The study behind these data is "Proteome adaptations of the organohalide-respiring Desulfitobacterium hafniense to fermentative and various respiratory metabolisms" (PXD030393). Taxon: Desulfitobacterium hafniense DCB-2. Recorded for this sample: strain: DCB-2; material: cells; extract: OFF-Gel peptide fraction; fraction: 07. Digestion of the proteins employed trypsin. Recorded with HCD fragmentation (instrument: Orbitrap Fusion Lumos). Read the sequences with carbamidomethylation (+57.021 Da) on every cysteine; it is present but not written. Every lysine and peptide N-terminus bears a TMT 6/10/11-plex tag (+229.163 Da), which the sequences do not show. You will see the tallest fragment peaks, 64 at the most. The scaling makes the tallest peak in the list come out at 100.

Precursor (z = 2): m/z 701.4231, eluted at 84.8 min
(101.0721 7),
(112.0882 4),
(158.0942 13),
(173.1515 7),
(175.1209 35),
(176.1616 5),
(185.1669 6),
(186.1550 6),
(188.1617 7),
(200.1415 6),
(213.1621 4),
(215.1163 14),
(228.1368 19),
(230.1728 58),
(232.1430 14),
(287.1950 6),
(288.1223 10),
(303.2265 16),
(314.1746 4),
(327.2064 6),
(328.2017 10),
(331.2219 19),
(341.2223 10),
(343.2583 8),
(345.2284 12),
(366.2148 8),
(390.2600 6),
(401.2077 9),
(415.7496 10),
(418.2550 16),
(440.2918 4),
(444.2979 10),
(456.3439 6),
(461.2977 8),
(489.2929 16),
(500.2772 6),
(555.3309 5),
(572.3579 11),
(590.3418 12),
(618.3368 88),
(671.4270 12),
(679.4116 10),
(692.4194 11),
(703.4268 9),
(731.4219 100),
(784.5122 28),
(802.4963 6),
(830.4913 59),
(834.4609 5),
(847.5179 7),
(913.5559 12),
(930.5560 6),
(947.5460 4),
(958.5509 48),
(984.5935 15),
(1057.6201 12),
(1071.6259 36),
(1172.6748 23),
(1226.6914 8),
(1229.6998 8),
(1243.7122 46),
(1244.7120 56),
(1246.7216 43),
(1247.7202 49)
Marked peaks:
mz,ion
175.1209,y1
232.1430,y2
345.2284,y3
444.2979,y4
572.3579,y5
671.4270,y6
784.5122,y7
913.5559,y8
984.5935,y9
1071.6259,y10
331.2219,b1
418.2550,b2
489.2929,b3
618.3368,b4
731.4219,b5
830.4913,b6
958.5509,b7
1057.6201,b8
158.0942,y1-NH3
215.1163,y2-NH3
328.2017,y3-NH3
555.3309,y5-NH3
303.2265,a1
390.2600,a2
461.2977,a3
590.3418,a4
703.4268,a5
802.4963,a6
930.5560,a7
692.4194,parent-H2O^2+
185.1669,internal-LV-CO
200.1415,internal-VQ-CO
213.1621,internal-LV
228.1368,internal-VQ
288.1223,internal-SAE
314.1746,internal-AEL
327.2064,internal-VQV
341.2223,internal-LVQ
401.2077,internal-SAEL
440.2918,internal-LVQV
101.0721,Imm-Q
112.0882,Imm-R-NH3
230.1728,cleaved tag
Call: TSAELVQVIGR, 99%
Modifications: only the fixed ones
Elemental formula: C58[13C]4H109N16[15N]O19
Theoretical neutral mass: 1400.8190 Da
Precursor error: +9.0 ppm
Share of listed intensity explained: 71%
Species: Desulfitobacterium hafniense